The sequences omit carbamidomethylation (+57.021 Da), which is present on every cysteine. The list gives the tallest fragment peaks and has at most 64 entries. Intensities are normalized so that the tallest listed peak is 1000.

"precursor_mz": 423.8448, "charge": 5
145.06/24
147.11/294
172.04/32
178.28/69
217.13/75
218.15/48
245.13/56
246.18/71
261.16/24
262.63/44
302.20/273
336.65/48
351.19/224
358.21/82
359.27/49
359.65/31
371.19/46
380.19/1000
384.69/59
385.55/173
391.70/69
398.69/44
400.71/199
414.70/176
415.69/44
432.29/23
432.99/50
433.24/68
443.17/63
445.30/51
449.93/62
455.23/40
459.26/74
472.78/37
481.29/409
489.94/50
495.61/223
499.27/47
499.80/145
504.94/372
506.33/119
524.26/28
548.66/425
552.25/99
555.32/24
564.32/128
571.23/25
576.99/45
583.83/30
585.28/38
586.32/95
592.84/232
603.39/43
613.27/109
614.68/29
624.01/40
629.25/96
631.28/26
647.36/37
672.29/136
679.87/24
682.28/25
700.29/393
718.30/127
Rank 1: RIIIRGHDEREHPFLVK
Posterior probability: 0.90
Molecular formula: C95H155N31O24
Precursor error: +0.7 ppm
Explained intensity: 34%
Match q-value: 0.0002
Protein: DNA-dependent protein kinase catalytic subunit (PRKDC, P78527)
Identified fragments:
145.06/24 (?)
147.11/294 (y1)
172.04/32 (?)
178.28/69 (?)
217.13/75 (?)
218.15/48 (?)
245.13/56 (?)
246.18/71 (y2)
261.16/24 (?)
262.63/44 (?)
302.20/273 (y5++)
336.65/48 (?)
351.19/224 (int RGH)
358.21/82 (int PFL)
359.27/49 (y3)
359.65/31 (?)
371.19/46 (?)
380.19/1000 (?)
384.69/59 (?)
385.55/173 (y9+++)
391.70/69 (?)
398.69/44 (?)
400.71/199 (?)
414.70/176 (?)
415.69/44 (?)
432.29/23 (?)
432.99/50 (?)
433.24/68 (?)
443.17/63 (?)
445.30/51 (?)
449.93/62 (?)
455.23/40 (?)
459.26/74 (b11+++)
472.78/37 (b8-NH3++)
481.29/409 (b8++)
489.94/50 (?)
495.61/223 (?)
499.27/47 (?)
499.80/145 (?)
504.94/372 (b12+++)
506.33/119 (y4)
524.26/28 (?)
548.66/425 (?)
552.25/99 (int EREH)
555.32/24 (?)
564.32/128 (?)
571.23/25 (?)
576.99/45 (?)
583.83/30 (?)
585.28/38 (?)
586.32/95 (b14+++)
592.84/232 (?)
603.39/43 (y5)
613.27/109 (?)
614.68/29 (?)
624.01/40 (b15+++)
629.25/96 (?)
631.28/26 (?)
647.36/37 (?)
672.29/136 (?)
679.87/24 (b11-NH3++)
682.28/25 (?)
700.29/393 (?)
718.30/127 (?)

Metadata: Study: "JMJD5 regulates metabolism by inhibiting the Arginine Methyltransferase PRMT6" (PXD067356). Species in the dataset: Homo sapiens and Mus musculus. Sample details: genotype: JMJD5 wild type. The digestion used trypsin. MS/MS on Orbitrap Fusion Lumos, fragmentation by HCD.